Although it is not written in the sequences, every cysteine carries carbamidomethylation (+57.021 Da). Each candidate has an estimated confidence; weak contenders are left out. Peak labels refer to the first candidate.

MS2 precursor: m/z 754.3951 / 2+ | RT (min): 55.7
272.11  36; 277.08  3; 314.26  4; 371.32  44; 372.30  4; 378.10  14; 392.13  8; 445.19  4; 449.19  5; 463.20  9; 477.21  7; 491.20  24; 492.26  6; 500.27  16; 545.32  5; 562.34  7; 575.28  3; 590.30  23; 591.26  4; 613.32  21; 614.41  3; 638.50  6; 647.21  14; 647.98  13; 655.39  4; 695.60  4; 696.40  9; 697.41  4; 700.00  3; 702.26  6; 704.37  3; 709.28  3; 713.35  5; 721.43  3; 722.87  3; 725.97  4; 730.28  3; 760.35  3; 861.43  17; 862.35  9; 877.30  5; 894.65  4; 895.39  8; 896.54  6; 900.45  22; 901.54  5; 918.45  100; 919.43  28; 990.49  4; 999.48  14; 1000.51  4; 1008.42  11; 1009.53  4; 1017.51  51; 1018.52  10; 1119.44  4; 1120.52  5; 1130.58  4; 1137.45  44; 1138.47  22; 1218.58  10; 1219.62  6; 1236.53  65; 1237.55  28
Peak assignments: y2 at 272.11, y3 at 371.32, y4 at 500.27, y5 at 613.32, y6 at 760.35, y7 at 861.43, y8 at 918.45, y9 at 1017.51, y10 at 1130.58, b3 at 378.10, b4 at 491.20, b5 at 590.30, b6 at 647.21, b8 at 895.39, b9 at 1008.42, b10 at 1137.45, b11 at 1236.53, y8-H2O at 900.45, y9-H2O at 999.48, b7-H2O at 730.28, b8-H2O at 877.30, b9-H2O at 990.49, b10-H2O at 1119.44, b11-H2O at 1218.58, a4 at 463.20, a5 at 562.34, y3 M+1 at 372.30, b4 M+1 at 492.26, b5 M+1 at 591.26, y5 M+1 at 614.41, y7 M+1 at 862.35, y8-H2O M+1 at 901.54, y8 M+1 at 919.43, b9 M+1 at 1009.53, y9 M+1 at 1018.52, b10 M+1 at 1138.47, b11-H2O M+1 at 1219.62, b11 M+1 at 1237.55
Shortlist: {"VDYIVGTM[+15.9949]IEVPR": "99%"}
Calculated mass: 1506.7752 Da
Bond coverage: 9 of 12
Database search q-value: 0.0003
Taxon: Trypanosoma cruzi
Measured neutral mass: 1506.776 Da
Stretches of unproven order: V1-Y3, P12-R13

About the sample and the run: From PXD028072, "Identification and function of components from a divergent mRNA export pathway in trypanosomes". The sample material stems from Trypanosoma cruzi Dm28c. Experimental condition: strain: Dm28c; treatment: pull-down bait TcSub2. The protein sample was treated with trypsin for digestion. The experiment used LTQ Orbitrap XL ETD as its mass spectrometer. Fragment m/z values are accurate only to about 0.5.